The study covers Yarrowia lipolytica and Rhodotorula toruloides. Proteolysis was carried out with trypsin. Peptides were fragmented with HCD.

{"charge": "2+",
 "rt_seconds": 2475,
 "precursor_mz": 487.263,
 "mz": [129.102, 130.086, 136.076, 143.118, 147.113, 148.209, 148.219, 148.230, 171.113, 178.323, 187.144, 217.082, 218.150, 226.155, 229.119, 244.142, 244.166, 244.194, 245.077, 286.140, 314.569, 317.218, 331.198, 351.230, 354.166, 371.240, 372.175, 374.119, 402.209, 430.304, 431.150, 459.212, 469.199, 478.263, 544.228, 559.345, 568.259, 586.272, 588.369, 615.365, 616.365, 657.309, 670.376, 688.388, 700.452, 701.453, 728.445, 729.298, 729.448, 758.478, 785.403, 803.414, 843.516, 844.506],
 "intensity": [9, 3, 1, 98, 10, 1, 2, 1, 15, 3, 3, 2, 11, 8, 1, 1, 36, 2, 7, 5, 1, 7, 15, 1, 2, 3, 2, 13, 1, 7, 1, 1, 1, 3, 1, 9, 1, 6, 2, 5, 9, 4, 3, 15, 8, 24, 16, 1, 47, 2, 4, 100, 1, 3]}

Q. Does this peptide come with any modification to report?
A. Negative.

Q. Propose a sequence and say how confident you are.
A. GIDEELVAK [near certain]

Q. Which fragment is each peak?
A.
mz,ion
803.414,y7
143.118,a2
688.388,y6
171.113,b2
374.119,int. DEE
218.150,y2
147.113,y1
559.345,y5
129.102,y1-H2O
245.077,int. DE
317.218,y3
430.304,y4
286.140,b3
657.309,b6
785.403,y7-H2O
478.263,prec-H2O 2+
670.376,y6-H2O
130.086,y1-NH3
217.082,int. DE-CO
372.175,int. EEL
354.166,int. EEL-H2O
229.119,int. ID
402.209,y7 2+
544.228,b5

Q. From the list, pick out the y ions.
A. y1, y2, y3, y4, y5, y6 and y7.